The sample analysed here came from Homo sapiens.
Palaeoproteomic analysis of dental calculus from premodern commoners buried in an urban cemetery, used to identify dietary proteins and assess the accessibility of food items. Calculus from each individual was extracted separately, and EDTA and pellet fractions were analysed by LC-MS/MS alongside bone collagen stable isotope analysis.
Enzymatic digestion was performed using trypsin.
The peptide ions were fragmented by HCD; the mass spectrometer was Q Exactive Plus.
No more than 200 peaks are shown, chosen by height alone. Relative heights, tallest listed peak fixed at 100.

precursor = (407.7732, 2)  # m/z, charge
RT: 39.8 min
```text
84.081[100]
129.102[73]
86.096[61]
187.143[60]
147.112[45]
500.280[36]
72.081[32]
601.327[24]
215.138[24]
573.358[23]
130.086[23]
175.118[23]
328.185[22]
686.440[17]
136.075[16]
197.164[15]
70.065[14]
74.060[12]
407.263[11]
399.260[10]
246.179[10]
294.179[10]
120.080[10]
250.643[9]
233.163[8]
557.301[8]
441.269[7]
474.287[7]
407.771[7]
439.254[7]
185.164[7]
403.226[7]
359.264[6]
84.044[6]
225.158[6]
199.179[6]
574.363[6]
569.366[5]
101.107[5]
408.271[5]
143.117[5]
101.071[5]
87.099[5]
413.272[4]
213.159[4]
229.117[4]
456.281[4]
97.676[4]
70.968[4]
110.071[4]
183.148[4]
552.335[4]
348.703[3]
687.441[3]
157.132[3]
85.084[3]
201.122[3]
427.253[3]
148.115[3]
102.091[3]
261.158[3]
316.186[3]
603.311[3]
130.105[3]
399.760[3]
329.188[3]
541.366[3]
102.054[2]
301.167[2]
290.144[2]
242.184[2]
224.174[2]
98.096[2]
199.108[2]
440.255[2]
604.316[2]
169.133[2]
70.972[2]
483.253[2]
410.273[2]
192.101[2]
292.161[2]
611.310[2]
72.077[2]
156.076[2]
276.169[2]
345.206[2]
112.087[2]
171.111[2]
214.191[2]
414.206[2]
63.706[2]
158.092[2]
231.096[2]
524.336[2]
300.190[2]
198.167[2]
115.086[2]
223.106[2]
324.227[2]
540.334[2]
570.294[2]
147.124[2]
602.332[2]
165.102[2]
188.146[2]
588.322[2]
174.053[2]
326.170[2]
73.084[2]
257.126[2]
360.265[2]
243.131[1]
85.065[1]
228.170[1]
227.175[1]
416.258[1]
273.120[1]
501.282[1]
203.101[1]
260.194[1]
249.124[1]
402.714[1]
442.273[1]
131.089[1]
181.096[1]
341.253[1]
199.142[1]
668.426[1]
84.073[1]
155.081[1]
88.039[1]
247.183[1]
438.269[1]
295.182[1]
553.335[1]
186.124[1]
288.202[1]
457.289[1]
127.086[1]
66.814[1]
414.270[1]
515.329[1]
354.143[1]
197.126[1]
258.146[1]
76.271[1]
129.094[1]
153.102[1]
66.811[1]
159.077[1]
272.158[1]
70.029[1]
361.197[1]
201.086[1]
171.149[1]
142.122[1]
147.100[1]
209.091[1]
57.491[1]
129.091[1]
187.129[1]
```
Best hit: KIVDLVK (prob. 0.99)
Mods: none; Chemical formula: C38H71N9O10; Monoisotopic mass: 813.5324 Da; Mass error: -0.7 ppm; Backbone bonds with an ion: 6 of 6; Measured neutral mass: 813.532 Da; Termini: one end was not made by the enzyme
Matched peaks:
147.112  y_1
246.179  y_2
359.264  y_3
474.287  y_4
573.358  y_5
686.440  y_6
242.184  b_2
341.253  b_3
456.281  b_4
569.366  b_5
668.426  b_6
129.102  y_1-H2O
130.086  y_1-NH3
228.170  y_2-H2O
224.174  b_2-H2O
225.158  b_2-NH3
324.227  b_3-NH3
438.269  b_4-H2O
439.254  b_4-NH3
552.335  b_5-NH3
101.107  a_1
214.191  a_2
541.366  a_5
399.260  parent-NH3²⁺
407.771  parent²⁺
328.185  internal IVD
427.253  internal VDLV
441.269  internal IVDL
72.081  immonium V
84.081  immonium K-NH3
86.096  immonium L/I
88.039  immonium D
73.084  immonium V iso1
85.084  immonium K-NH3 iso1
87.099  immonium L/I iso1
130.105  y_1-H2O iso1
131.089  y_1-NH3 iso1
148.115  y_1 iso1
247.183  y_2 iso1
329.188  internal IVD iso1
360.265  y_3 iso1
399.760  parent-NH3²⁺ iso1
408.271  parent²⁺ iso1
440.255  b_4-NH3 iso1
442.273  internal IVDL iso1
553.335  b_5-NH3 iso1
574.363  y_5 iso1
687.441  y_6 iso1